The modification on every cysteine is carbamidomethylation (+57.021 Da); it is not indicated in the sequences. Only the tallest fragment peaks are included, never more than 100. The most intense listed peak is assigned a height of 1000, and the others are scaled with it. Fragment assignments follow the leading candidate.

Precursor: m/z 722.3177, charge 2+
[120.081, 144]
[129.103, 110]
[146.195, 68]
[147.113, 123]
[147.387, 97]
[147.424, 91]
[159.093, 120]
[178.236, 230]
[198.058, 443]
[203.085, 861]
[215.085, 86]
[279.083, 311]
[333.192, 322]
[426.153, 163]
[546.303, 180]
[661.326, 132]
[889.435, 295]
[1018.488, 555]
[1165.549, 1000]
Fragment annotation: 120.081 Imm-F | 129.103 y1-H2O+ | 147.113 y1+ | 159.093 Imm-W | 215.085 b2-CH4SO+ | 279.083 b2+ | 333.192 y2+ | 426.153 b3+ | 546.303 y5+ | 661.326 y6+ | 889.435 y8+ | 1018.488 y9+ | 1165.549 y10+
Proposed peptides:
1. MM(ox)FEDIDGGVWK (low)
2. M(ox)MFEDIDGGVWK (low)
Protein match: Alpha-mannosidase (LOC113499077, A0A7E5W3N8)
Position in protein: 144-155
Precursor neutral mass: 1442.621 Da

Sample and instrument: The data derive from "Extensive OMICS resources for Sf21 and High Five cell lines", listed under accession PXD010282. Organisms in this study: Spodoptera frugiperda and Trichoplusia ni. Digestion protease: trypsin. Fragment peaks have been charge-reduced to 1+ wherever their charge could be determined.